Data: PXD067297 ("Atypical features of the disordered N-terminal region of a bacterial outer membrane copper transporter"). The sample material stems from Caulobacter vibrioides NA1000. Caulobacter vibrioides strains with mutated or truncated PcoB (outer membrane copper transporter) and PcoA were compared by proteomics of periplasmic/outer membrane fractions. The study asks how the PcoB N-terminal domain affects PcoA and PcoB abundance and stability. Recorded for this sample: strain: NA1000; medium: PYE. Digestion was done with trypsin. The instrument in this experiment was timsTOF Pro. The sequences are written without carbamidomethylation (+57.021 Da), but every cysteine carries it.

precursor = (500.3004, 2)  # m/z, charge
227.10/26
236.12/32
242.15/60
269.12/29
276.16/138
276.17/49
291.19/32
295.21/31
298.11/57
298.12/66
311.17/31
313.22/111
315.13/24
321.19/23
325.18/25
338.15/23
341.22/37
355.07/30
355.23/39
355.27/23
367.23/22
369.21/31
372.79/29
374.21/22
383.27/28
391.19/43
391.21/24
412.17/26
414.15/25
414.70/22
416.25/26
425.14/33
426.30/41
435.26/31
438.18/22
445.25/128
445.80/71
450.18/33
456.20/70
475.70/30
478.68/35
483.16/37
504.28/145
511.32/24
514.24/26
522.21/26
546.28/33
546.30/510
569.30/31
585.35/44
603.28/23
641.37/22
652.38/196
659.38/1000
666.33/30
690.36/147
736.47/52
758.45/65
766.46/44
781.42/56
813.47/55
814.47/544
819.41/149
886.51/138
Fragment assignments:
  445.25 y4+
  546.30 y5+ +T
  659.38 y6+ +L
  758.45 y7+ +V
  886.51 y9+ +AG
  242.15 b3+ +LAG
  341.22 b4+ +V
  641.37 y6-H2O+
  321.19 y6-H2O++
  313.22 a4+
Candidates: {"LAGVLTAAQR": "secure"}
Modifications: none
Calculated mass: 998.5873 Da
Error: -1.0 ppm
Matched intensity: 41%
Bonds covered: 5 of 9
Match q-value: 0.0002
Taxon: Caulobacter vibrioides
Precursor neutral mass: 998.586 Da
Residues the ladder does not order: A2-G3, A7-R10